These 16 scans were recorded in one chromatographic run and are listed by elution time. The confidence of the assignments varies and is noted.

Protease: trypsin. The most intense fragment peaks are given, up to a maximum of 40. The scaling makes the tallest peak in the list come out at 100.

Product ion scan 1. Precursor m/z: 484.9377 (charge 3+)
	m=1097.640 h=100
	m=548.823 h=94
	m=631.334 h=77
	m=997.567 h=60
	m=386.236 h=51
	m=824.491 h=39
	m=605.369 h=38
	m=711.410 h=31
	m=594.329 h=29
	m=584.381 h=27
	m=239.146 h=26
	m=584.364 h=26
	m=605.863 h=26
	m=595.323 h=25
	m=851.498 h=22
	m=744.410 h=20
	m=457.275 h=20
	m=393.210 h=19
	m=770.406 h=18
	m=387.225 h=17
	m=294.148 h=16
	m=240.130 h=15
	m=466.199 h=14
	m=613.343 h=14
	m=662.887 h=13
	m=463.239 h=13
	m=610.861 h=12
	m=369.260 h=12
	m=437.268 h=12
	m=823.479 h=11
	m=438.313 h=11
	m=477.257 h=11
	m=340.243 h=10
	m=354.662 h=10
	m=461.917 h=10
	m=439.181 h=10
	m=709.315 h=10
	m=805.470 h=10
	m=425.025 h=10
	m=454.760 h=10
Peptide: ENIVRPISSAPAAK, probability 90%
Ions assigned: 386.236: y4; 457.275: y5; 631.334: y7; 744.410: y8; 997.567: y10; 548.823: y11++; 605.369: y12++; 594.329: b5-H2O; 595.323: b5-NH3; 240.130: int(APA); 369.260: int(IVR)

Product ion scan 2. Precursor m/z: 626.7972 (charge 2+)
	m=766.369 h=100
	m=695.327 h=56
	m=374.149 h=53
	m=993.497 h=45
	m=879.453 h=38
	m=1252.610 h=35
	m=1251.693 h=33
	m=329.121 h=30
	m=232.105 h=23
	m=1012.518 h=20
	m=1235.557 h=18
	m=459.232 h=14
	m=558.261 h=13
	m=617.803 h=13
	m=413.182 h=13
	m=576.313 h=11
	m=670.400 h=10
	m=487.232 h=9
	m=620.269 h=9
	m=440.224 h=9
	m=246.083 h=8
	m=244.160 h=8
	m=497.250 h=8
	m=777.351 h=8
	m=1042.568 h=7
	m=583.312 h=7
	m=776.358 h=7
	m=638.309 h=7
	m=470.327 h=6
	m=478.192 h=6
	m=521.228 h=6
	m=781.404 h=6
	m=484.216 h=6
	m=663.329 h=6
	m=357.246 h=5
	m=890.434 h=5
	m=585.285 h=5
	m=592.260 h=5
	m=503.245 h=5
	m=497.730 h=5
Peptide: [+57.0215]-AMNIAGEQYAK, probability 70%; or something else, probability 30%
Ions assigned: 638.309: y5; 695.327: y6; 766.369: y7; 879.453: y8; 440.224: y8++; 993.497: y9; 497.250: y9++; 374.149: b3; 487.232: b4; 558.261: b5; 459.232: a4; 617.803: parent-H2O++; 478.192: int(GEQY)

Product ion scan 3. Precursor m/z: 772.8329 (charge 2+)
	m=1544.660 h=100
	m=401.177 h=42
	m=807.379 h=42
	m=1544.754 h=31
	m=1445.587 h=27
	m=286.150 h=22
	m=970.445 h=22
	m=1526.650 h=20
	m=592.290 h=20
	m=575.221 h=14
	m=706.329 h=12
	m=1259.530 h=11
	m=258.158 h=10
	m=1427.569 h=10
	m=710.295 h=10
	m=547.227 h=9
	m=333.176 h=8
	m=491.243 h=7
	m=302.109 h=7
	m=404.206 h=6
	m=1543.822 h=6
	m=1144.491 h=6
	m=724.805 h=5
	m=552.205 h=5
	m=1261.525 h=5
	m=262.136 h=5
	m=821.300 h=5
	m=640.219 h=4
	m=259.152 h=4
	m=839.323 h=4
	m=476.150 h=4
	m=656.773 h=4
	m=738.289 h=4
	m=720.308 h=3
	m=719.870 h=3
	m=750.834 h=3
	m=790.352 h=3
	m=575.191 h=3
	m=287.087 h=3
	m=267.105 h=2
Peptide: not identified

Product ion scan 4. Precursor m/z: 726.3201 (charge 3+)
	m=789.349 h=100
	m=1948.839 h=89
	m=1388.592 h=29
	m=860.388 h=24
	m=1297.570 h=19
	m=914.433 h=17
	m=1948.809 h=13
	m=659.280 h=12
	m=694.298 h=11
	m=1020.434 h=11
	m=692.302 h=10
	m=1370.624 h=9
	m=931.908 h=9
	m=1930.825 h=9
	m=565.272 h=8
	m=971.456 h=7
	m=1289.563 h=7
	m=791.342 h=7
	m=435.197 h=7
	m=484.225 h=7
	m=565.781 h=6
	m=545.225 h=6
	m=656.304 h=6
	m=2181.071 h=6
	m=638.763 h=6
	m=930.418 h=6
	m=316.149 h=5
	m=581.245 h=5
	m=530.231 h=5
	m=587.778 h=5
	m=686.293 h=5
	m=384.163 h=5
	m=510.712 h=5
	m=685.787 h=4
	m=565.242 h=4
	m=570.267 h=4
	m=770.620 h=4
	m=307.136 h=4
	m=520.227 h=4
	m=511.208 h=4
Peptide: DISGFTHGVGWC[+57.0215]APQQ[+0.9840]GAC[+57.0215]K, probability 50%; or DISGFTHGVGWC[+57.0215]APQ[+0.9840]QGAC[+57.0215]K, probability 40%
Ions assigned, assuming the first: 435.197: y4; 692.302: y6; 789.349: y7; 860.388: y8; 1020.434: y9; 510.712: y9++; 1948.839: y18; 316.149: b3; 914.433: b9; 971.456: b10; 659.280: b12++; 1388.592: b13; 1930.825: y18-H2O; 570.267: b11-H2O++

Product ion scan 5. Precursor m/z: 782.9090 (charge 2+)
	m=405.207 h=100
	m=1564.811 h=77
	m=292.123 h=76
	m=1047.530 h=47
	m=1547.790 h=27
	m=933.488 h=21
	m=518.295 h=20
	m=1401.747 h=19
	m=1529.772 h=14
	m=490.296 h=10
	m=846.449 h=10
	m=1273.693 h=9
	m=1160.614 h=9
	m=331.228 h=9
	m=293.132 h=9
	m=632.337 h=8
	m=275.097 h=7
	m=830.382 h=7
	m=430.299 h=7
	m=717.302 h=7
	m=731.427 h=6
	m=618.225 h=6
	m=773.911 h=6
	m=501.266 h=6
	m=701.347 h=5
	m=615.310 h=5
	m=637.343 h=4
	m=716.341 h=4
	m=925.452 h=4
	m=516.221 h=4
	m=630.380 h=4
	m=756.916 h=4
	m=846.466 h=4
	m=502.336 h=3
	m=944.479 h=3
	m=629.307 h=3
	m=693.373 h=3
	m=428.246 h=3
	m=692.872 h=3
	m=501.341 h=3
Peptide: YQLINSDSE[+14.0157]AVLAK, probability 45%; or YQLINSD[+14.0157]SEAVLAK, probability 30%; or something else, probability 25%
Ions assigned, assuming the first: 331.228: y3; 430.299: y4; 501.341: y5; 731.427: y7; 846.449: y8; 933.488: y9; 1047.530: y10; 1160.614: y11; 1273.693: y12; 637.343: y12++; 1401.747: y13; 292.123: b2; 405.207: b3; 518.295: b4; 632.337: b5; 692.872: y13-NH3++; 275.097: b2-NH3; 501.266: b4-NH3; 615.310: b5-NH3; 701.347: b6-H2O; 773.911: parent-H2O++; 1564.811: parent; 428.246: int(LINS); 693.373: y13-NH3++ iso1

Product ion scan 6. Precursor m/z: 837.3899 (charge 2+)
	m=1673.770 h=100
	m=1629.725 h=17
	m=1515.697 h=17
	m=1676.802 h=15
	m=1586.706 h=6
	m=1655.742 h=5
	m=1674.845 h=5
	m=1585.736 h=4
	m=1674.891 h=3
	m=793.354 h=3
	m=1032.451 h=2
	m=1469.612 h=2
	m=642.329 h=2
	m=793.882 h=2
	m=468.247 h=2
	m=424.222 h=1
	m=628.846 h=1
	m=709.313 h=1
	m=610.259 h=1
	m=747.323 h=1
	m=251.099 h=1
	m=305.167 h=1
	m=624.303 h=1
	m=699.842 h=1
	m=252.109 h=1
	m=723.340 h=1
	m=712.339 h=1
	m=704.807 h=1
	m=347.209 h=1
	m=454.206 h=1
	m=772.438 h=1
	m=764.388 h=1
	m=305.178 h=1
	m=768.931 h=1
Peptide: GTPC[+57.0215]LIAVEQDYTGK + a sodium ion in place of a proton (+21.982 Da) (site open), probability 40%; or something else, probability 60%
Ions assigned: 305.178: y3; 468.247: y4; 1032.451: y9; 1515.697: y13; 642.329: b6; 624.303: b6-H2O; 1673.770: parent

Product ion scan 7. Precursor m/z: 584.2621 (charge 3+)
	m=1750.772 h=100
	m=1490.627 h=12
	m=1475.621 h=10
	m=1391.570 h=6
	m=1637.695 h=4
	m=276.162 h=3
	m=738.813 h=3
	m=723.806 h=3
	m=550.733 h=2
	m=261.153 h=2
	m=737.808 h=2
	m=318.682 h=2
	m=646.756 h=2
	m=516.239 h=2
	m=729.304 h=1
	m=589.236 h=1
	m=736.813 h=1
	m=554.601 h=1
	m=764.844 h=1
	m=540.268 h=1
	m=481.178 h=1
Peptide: LFVVDAFC[+57.0215]GANKDTR + a calcium ion in place of two protons (+37.947 Da) (site open), probability 40%; or something else, probability 60%
Ions assigned: 276.162: y2; 646.756: y11++; 1391.570: y12; 1490.627: y13; 1637.695: y14; 261.153: b2; 1475.621: b13; 736.813: y13-H2O++; 729.304: b13-H2O++; 1750.772: parent

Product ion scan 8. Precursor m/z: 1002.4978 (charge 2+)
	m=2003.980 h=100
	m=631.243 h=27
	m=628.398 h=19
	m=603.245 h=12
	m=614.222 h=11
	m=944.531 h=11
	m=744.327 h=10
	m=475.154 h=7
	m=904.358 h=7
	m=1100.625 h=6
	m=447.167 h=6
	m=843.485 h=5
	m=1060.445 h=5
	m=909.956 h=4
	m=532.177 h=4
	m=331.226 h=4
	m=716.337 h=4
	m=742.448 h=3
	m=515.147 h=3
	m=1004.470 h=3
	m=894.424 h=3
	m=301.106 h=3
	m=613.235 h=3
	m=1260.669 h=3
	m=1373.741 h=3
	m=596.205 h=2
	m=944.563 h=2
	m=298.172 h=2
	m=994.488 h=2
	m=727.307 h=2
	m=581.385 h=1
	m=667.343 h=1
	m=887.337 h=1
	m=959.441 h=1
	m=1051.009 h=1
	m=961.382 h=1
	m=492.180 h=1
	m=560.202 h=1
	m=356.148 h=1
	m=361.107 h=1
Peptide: [+43.0058]-ANDMGVIC[+57.0215]GVTTNPSLIAK, probability 35%; or something else, probability 65%
Ions assigned: 331.226: y3; 628.398: y6; 742.448: y7; 843.485: y8; 944.531: y9; 1100.625: y11; 1260.669: y12; 1373.741: y13; 475.154: b4; 532.177: b5; 631.243: b6; 744.327: b7; 904.358: b8; 961.382: b9; 1060.445: b10; 515.147: b5-NH3; 613.235: b6-H2O; 614.222: b6-NH3; 727.307: b7-NH3; 887.337: b8-NH3; 716.337: a7; 2003.980: parent; 298.172: int(PSL)

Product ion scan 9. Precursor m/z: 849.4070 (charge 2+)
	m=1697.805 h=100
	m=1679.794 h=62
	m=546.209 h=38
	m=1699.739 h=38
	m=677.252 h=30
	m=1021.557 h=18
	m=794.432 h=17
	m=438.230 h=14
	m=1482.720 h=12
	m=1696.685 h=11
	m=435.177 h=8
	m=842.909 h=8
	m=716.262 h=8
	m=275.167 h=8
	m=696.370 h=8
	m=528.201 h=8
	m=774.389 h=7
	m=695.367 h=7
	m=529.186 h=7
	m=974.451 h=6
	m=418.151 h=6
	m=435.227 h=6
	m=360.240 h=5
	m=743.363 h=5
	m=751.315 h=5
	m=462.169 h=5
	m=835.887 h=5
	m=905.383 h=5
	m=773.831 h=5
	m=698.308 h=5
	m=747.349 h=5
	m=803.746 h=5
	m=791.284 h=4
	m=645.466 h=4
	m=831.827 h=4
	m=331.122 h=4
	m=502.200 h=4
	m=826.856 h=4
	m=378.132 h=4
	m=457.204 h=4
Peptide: [+57.0215]-GTSDQMGGIVSAVYGAK, probability 75%; or something else, probability 25%
Ions assigned: 275.167: y3; 438.230: y4; 695.367: y7; 794.432: y8; 1021.557: y11; 1482.720: y15; 418.151: b4; 546.209: b5; 677.252: b6; 791.284: b8; 528.201: b5-H2O; 529.186: b5-NH3; 716.262: b7-H2O; 1697.805: parent; 331.122: int(SDQ)

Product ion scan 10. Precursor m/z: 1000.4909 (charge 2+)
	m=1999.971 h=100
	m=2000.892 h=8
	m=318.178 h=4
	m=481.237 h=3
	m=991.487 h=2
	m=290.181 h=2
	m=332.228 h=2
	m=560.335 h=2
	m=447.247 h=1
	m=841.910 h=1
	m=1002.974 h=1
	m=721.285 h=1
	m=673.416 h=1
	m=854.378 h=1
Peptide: [+57.0215]-IFYQEDC[+57.0215]NLSLLDGKK, probability 40%; or something else, probability 60%
Ions assigned: 332.228: y3; 447.247: y4; 560.335: y5; 673.416: y6; 841.910: y14++; 318.178: b2; 481.237: b3; 290.181: a2; 991.487: parent-H2O++

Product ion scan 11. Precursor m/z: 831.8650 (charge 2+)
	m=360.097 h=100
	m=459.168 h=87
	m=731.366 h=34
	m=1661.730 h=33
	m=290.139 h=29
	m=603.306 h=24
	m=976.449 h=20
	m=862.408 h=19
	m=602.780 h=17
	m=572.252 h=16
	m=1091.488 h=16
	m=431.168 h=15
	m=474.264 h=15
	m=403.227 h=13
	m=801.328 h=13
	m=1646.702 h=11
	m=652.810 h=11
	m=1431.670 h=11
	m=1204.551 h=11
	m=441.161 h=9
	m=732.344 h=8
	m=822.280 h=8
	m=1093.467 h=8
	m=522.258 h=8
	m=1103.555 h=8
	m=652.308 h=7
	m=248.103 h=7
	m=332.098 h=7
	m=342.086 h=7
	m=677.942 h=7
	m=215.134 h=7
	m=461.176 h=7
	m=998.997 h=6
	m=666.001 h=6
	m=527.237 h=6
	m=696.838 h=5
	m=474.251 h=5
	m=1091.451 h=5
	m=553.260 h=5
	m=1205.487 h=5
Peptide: DDEVIDNMQQ[+0.9840]ALDR, probability 95%
Ions assigned: 290.139: y2; 403.227: y3; 474.264: y4; 603.306: y5; 731.366: y6; 862.408: y7; 976.449: y8; 1091.488: y9; 1204.551: y10; 602.780: y10++; 652.308: y11++; 360.097: b3; 459.168: b4; 572.252: b5; 801.328: b7; 342.086: b3-H2O; 441.161: b4-H2O; 652.810: y11++ iso1

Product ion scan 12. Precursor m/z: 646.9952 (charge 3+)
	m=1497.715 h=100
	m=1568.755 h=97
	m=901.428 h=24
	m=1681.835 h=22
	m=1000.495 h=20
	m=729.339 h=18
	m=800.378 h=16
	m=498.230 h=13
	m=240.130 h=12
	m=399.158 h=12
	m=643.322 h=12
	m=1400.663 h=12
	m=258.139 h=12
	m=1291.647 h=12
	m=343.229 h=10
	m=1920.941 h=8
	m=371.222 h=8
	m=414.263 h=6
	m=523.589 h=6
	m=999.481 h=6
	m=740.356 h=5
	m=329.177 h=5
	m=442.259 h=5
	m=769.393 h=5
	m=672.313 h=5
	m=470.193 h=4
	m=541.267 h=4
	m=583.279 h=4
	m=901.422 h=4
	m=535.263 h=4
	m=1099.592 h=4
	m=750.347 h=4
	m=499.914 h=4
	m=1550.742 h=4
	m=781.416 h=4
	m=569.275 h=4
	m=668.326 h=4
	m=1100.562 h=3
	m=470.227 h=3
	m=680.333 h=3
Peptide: GSLIAPDWVVTAGHC[+57.0215]ISR, probability 99%
Ions assigned: 535.263: y4; 672.313: y5; 729.339: y6; 800.378: y7; 901.428: y8; 1000.495: y9; 643.322: y11++; 1400.663: y12; 1497.715: y13; 1568.755: y14; 1681.835: y15; 258.139: b3; 371.222: b4; 442.259: b5; 740.356: y13-H2O++; 1550.742: y14-H2O; 240.130: b3-H2O; 343.229: a4; 329.177: int(VTAG); 498.230: int(PDWV)

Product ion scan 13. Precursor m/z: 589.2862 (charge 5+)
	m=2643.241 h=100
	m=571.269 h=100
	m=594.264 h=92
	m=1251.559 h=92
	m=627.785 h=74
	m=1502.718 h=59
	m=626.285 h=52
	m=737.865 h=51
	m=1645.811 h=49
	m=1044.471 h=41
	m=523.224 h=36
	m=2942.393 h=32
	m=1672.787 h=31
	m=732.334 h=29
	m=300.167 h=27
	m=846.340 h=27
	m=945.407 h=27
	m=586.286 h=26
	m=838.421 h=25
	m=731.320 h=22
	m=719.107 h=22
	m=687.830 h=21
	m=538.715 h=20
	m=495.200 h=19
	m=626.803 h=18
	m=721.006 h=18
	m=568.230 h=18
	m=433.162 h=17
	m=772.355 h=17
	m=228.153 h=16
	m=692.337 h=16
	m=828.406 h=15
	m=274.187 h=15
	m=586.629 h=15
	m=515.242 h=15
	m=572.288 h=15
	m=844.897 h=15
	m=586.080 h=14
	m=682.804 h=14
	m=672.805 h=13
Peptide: LWTNGPIADKLQQGLQPVVDHATC[+57.0215]SR + a potassium ion in place of a proton (+37.956 Da) (site open), probability 40%; or something else, probability 60%
Ions assigned: 523.224: y4; 594.264: y5; 731.320: y6; 846.340: y7; 945.407: y8; 1044.471: y9; 571.269: y10++; 721.006: y19+++; 2643.241: y24; 300.167: b2; 572.288: b5; 1251.559: y11-H2O; 626.285: y11-H2O++; 772.355: b14-NH3++; 828.406: b15-H2O++; 2942.393: parent

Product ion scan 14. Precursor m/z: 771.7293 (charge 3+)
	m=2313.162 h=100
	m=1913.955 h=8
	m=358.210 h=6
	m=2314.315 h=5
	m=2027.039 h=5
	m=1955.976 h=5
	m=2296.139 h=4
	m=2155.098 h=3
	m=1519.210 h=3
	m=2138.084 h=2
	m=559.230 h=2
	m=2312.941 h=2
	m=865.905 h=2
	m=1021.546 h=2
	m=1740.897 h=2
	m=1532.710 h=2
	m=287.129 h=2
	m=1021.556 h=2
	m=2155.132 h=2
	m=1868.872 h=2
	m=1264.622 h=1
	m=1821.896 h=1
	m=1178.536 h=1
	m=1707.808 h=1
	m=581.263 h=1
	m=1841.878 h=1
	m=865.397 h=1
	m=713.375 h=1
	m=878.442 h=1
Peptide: unassigned

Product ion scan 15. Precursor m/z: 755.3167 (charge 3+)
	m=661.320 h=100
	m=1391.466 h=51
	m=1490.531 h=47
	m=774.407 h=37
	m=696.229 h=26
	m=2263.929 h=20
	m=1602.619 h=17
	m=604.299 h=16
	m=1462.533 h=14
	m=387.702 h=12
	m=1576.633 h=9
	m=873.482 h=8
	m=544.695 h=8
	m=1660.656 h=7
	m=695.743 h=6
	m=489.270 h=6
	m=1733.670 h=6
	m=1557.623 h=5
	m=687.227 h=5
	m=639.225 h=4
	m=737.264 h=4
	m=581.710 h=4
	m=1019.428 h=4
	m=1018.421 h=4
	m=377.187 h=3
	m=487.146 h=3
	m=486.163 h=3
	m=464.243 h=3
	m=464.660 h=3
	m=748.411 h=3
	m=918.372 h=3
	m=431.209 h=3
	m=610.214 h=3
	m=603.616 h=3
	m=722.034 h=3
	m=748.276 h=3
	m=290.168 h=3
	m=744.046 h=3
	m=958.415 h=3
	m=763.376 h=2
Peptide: VEVTTPEDYM[+15.9949]GDVIGDINSR + a calcium ion in place of two protons (+37.947 Da) (site open), probability 40%; or something else, probability 60%
Ions assigned: 489.270: y4; 604.299: y5; 661.320: y6; 774.407: y7; 387.702: y7++; 873.482: y8; 918.372: y16++; 1018.421: y18++; 1391.466: b12; 1490.531: b13; 1660.656: b15; 431.209: int(EVTT)

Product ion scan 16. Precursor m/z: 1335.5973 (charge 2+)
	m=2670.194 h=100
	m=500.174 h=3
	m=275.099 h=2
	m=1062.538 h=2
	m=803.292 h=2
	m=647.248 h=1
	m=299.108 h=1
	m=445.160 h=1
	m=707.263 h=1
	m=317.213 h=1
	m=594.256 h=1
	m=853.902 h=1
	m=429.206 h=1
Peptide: C[+39.9949]VEAGFSSIMFDGSHYPIEENVAK, probability 35%; or something else, probability 65%
Ions assigned: 317.213: y3; 1062.538: y9; 500.174: b5; 647.248: b6; 803.292: b8-H2O; 2670.194: parent